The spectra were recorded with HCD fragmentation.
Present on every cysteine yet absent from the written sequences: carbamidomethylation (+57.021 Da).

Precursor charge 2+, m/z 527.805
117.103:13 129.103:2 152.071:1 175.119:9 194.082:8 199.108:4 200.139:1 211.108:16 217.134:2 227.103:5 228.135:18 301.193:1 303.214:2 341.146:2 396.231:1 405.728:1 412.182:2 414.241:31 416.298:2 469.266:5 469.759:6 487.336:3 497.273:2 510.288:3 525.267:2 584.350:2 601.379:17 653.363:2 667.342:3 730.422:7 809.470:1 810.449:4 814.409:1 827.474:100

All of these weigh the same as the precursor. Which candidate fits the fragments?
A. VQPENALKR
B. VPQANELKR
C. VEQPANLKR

Choose A, VQPENALKR.

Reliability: 99%
Peak assignments: 175.119 is y1 | 199.108 is internal PE-CO | 200.139 is a2 | 211.108 is b2-NH3 | 227.103 is internal PE | 228.135 is b2 | 301.193 is y5++ | 303.214 is y2 | 341.146 is internal PEN | 405.728 is y7-NH3++ | 412.182 is internal PENA | 414.241 is y7++ | 416.298 is y3 | 469.266 is y8-H2O++ | 469.759 is y8-NH3++ | 487.336 is y4 | 525.267 is internal PENAL | 584.350 is y5-NH3 | 601.379 is y5 | 653.363 is internal PENALK | 730.422 is y6 | 809.470 is y7-H2O | 810.449 is y7-NH3 | 827.474 is y7